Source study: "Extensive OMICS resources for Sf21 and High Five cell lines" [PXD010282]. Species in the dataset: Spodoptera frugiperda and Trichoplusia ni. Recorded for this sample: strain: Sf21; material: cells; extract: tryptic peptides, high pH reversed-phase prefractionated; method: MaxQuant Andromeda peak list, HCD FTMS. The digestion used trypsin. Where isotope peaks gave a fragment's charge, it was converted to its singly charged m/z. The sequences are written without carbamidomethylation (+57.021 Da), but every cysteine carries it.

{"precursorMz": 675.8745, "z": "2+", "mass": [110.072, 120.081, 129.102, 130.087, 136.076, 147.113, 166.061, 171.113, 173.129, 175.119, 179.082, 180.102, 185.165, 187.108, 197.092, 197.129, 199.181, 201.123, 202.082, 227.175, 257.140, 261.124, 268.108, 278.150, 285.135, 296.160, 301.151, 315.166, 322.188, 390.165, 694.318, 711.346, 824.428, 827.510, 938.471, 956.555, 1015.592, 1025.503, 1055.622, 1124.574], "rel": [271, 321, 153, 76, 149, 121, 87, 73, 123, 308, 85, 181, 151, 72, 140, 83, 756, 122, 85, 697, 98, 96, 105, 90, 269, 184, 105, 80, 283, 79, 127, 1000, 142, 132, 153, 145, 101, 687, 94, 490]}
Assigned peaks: y1 +R (175.119); y2 +F (322.188); y5 +PYE (711.346); y6 +I (824.428); y7 +N (938.471); y8 +S (1025.503); y9 +V (1124.574); b2 +LL (227.175); y5-NH3 (694.318); a2 (199.181); internal-VS (187.108); internal-SN (202.082); internal-PY (261.124); internal-VSN (301.151); internal-SNI (315.166); internal-PYE (390.165); immonium F (120.081); immonium Y (136.076)
Sequences that fit:
1. LLVSNIPYEFR (0.99)
Modified residues: none
Bond coverage: 7 of 10
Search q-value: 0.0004
Organism: Spodoptera frugiperda